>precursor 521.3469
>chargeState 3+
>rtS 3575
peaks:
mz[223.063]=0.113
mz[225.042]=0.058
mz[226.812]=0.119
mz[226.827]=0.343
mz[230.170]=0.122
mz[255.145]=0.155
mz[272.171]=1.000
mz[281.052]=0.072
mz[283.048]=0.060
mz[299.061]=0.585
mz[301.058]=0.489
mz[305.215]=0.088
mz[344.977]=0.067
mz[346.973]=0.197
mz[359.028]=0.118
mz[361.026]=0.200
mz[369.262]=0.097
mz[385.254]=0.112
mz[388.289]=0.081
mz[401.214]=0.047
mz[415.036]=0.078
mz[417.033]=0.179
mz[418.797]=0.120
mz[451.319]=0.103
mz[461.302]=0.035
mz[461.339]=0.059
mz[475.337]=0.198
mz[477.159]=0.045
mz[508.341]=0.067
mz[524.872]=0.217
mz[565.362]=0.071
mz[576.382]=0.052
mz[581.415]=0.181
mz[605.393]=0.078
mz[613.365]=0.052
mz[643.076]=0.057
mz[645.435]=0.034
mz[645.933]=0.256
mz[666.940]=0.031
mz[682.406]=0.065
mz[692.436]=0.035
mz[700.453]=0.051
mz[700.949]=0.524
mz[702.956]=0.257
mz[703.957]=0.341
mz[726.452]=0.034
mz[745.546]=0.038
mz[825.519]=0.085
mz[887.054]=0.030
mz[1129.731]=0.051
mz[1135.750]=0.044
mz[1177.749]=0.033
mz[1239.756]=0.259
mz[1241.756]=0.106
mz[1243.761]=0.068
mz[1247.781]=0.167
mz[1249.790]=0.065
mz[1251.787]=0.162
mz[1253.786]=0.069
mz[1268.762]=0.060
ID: (tmtpro)-K(tmtpro)VIVLEPR
Confidence: 75%
Alternative assignments: (tmtpro)-K(tmtpro)VLVLEPR (confidence 25%)
The I/L forms fit the peaks equally well.
Interpreted peaks under the best match: 272.171 -> y2 | 401.214 -> y3 | 613.365 -> y5 | 726.452 -> y6 | 825.519 -> y7 | 369.262 -> b1²⁺ | 418.797 -> b2²⁺ | 475.337 -> b3²⁺ | 524.872 -> b4²⁺ | 581.415 -> b5²⁺ | 645.933 -> b6²⁺ | 255.145 -> y2-NH3 | 305.215 -> tag ion

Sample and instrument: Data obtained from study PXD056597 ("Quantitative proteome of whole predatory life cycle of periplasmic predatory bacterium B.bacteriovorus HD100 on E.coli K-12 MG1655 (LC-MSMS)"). In terms of species, the sample is from Bdellovibrio bacteriovorus HD100. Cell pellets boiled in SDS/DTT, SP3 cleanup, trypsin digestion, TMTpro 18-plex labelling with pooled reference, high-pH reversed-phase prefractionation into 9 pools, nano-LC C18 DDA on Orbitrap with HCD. Recorded for this sample: strain: HD100 and K-12 MG1655; material: cell pellet; genotype: wild type; medium: Ca/HEPES buffer. Peptides were generated by digestion with trypsin. The instrument in this experiment was Orbitrap Fusion Lumos.